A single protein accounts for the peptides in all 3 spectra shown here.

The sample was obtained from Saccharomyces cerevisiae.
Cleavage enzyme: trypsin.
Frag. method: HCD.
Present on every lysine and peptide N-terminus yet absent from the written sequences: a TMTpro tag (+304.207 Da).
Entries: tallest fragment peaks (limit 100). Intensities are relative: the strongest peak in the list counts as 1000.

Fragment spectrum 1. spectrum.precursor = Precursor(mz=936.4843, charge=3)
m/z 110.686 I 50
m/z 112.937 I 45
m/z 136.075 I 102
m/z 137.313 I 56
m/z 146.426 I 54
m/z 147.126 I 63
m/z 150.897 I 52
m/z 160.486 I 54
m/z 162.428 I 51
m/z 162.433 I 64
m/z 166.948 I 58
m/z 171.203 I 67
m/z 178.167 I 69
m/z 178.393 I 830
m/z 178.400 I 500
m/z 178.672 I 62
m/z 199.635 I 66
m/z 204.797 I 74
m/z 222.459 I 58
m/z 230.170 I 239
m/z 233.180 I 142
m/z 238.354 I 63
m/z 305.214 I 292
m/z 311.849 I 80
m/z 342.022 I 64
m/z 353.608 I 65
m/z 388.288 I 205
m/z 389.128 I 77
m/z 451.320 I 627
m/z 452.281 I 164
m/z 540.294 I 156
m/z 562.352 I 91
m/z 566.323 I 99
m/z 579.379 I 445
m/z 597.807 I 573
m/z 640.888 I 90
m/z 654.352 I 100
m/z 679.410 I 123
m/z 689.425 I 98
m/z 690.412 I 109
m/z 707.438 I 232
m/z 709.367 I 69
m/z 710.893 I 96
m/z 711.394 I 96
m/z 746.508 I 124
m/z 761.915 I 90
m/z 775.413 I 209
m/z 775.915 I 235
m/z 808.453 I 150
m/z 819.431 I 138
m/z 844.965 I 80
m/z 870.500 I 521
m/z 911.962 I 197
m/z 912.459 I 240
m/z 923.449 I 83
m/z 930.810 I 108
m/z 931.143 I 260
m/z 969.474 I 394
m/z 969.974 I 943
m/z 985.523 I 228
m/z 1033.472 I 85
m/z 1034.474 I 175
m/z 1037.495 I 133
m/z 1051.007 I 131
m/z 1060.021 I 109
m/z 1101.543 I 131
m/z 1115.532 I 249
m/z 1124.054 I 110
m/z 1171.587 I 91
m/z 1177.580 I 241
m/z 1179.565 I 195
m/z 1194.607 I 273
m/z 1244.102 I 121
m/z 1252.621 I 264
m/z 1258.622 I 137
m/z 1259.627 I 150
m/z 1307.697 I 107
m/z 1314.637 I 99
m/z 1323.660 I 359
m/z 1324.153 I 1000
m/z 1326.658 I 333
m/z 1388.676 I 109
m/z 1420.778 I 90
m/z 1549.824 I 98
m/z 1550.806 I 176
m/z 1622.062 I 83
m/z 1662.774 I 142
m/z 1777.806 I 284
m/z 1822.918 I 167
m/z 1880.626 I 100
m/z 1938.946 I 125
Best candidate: FNIERDDILESADDYQQK
Estimated probability: 99%
Matched peaks:
136.075,Imm-Y
305.214,cleaved tag
389.128,internal SADD
451.320,y1
452.281,b1
540.294,b6++
562.352,y2-NH3
566.323,b2
579.379,y2
597.807,b7++
654.352,b8++
679.410,b3
689.425,y3-H2O
690.412,y3-NH3
707.438,y3
710.893,b9++
711.394,b9++ 13C
775.413,b10++
775.915,b10++ 13C
808.453,b4
870.500,y4
911.962,b13++
912.459,b13++ 13C
930.810,prec-NH3+++
931.143,prec-NH3+++ 13C
969.474,b14++
985.523,y5
1051.007,b15++
1171.587,y7
1177.580,b7-NH3
1194.607,b7
1258.622,y8
1259.627,y8 13C
1307.697,b8
1420.778,b9
1549.824,b10
1822.918,b13

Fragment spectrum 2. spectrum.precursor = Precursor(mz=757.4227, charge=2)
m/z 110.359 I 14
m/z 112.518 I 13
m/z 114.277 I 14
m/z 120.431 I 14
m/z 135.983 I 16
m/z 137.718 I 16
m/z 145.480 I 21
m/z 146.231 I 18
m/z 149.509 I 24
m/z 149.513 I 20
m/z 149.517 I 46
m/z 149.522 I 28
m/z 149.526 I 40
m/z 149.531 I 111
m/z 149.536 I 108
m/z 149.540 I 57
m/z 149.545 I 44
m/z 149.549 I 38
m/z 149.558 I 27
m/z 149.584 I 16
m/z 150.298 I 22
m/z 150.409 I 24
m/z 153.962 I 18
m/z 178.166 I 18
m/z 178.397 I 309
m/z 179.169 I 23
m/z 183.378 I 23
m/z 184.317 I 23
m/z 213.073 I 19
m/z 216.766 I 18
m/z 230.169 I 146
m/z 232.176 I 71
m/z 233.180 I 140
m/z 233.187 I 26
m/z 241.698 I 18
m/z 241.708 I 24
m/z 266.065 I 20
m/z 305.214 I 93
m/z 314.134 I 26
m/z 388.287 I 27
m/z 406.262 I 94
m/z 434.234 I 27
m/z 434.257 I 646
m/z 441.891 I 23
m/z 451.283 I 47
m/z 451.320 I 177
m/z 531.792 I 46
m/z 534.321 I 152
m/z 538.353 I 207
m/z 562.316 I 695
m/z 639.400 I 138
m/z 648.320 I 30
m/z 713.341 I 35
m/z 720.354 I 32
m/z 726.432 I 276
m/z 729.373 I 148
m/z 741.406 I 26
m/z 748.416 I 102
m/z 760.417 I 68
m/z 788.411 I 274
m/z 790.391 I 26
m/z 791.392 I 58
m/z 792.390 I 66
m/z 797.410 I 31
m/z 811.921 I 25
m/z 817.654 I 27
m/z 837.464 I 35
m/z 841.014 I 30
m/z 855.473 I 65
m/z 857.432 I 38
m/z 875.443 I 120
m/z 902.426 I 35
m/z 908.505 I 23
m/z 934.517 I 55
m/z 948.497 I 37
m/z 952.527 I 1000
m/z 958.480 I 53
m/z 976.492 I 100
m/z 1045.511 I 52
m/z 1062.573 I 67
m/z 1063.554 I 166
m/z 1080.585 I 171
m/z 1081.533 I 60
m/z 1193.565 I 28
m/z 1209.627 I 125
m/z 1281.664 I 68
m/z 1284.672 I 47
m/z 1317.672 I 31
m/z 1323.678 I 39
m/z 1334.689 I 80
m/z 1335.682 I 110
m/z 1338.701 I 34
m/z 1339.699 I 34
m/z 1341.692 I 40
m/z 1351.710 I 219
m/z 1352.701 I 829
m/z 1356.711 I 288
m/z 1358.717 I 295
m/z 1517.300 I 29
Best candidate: EQPESTSK
Estimated probability: 99%
Matched peaks:
305.214,cleaved tag
314.134,internal PES
406.262,a1
434.257,b1
451.320,y1
531.792,y7-H2O++
534.321,a2
538.353,y2
562.316,b2
639.400,y3
726.432,y4
748.416,prec-H2O++
760.417,a4
788.411,b4
837.464,y5-H2O
855.473,y5
857.432,b5-H2O
875.443,b5
934.517,y6-H2O
948.497,a6
952.527,y6
958.480,b6-H2O
976.492,b6
1045.511,b7-H2O
1062.573,y7-H2O
1063.554,y7-NH3
1080.585,y7

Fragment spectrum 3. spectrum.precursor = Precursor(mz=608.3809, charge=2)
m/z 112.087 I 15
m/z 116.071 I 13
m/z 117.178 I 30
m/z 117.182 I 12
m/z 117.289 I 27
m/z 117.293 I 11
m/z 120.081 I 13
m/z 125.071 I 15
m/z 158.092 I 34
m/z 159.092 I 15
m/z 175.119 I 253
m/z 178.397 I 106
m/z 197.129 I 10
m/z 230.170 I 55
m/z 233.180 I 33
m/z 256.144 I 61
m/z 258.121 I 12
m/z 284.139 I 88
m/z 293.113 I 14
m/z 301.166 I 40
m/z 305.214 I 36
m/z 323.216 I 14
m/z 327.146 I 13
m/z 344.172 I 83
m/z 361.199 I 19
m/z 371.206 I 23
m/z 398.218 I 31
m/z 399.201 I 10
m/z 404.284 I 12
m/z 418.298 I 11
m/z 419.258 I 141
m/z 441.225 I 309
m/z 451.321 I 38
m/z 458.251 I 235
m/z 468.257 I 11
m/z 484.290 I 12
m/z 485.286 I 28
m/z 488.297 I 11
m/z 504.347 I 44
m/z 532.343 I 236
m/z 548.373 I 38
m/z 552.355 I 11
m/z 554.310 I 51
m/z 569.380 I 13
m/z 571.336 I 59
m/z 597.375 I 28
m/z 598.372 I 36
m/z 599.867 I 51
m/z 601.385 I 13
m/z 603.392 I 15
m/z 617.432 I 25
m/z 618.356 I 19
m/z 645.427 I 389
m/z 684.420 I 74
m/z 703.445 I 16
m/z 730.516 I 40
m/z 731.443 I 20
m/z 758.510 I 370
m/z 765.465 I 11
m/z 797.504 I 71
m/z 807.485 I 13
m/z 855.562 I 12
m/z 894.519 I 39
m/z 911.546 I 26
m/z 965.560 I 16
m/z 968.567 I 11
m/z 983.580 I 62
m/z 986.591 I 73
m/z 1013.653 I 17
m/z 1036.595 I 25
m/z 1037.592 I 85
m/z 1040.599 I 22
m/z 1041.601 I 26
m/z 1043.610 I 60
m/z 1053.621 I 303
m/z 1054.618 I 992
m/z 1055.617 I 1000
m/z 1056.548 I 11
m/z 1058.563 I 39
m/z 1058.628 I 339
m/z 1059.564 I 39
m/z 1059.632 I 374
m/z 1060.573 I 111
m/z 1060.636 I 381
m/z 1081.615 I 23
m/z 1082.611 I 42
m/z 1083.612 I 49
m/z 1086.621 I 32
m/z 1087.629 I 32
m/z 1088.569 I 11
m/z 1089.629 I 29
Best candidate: NILLPWR
Estimated probability: 99%
Matched peaks:
112.087,Imm-R-NH3
158.092,y1-NH3
159.092,Imm-W
175.119,y1
305.214,cleaved tag
344.172,y2-NH3
361.199,y2
419.258,b1
441.225,y3-NH3
458.251,y3
504.347,a2
532.343,b2
554.310,y4-NH3
571.336,y4
599.867,prec-NH3++
617.432,a3
645.427,b3
684.420,y5
730.516,a4
758.510,b4
797.504,y6
855.562,b5

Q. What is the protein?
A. Protein HBT1 (HBT1, Q07653).

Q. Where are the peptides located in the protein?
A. EQPESTSK (55-62), NILLPWR (70-76), FNIERDDILESADDYQQK (456-473).

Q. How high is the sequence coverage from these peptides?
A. Covered residues: 33/1046 (3%).